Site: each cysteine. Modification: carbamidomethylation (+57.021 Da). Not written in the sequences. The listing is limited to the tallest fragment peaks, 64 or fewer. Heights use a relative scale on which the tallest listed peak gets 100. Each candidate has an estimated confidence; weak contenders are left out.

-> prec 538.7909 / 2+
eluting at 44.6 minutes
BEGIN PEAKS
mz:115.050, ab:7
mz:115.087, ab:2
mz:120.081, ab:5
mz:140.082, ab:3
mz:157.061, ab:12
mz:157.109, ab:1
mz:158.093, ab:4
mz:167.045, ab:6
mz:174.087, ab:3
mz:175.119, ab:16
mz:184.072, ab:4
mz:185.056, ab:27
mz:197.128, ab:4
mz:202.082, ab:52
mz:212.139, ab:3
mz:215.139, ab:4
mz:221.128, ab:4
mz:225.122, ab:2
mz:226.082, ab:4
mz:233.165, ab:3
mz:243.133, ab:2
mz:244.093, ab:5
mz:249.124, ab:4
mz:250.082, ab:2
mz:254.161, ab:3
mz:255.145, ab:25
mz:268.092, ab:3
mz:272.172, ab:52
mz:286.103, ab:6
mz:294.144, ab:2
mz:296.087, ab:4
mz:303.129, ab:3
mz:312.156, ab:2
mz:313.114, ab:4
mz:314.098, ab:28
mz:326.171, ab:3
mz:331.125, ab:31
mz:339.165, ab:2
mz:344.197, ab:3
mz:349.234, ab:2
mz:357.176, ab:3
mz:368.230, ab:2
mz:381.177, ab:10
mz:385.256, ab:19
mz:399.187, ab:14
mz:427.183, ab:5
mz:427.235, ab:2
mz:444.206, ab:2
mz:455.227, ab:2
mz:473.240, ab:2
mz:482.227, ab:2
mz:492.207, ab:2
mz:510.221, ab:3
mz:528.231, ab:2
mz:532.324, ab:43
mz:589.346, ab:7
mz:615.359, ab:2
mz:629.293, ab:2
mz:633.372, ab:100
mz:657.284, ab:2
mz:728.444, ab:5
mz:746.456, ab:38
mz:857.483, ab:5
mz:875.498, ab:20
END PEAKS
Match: SNELTFIPR [confident]
Molecular formula: C48H77N13O15; Theoretical neutral mass: 1075.5662 Da; Bonds covered: 7 of 8; Organism: Homo sapiens; Residues whose order the peaks leave open: S1-N2
Assignments: F immonium 120.081, y1-H2O 157.109, y1-NH3 158.093, a2 174.087, y1 175.119, b2-H2O 184.072, b2-NH3 185.056, int. LT-H2O 197.128, b2 202.082, int. LT 215.139, int. TF-CO 221.128, int. EL-H2O 225.122, int. NE-H2O 226.082, int. EL 243.133, int. NE 244.093, int. TF 249.124, y2-H2O 254.161, y2-NH3 255.145, y2 272.172, a3 303.129, b3-H2O 313.114, b3-NH3 314.098, b3 331.125, int. NEL-H2O 339.165, int. NEL 357.176, y3-NH3 368.230, y3 385.256, b4-NH3 427.183, b4 444.206, b5-NH3 528.231, y4 532.324, y5-H2O 615.359, y5 633.372, y6-H2O 728.444, y6 746.456, y7-H2O 857.483, y7 875.498

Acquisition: Species: Homo sapiens. The spectra were recorded with HCD fragmentation.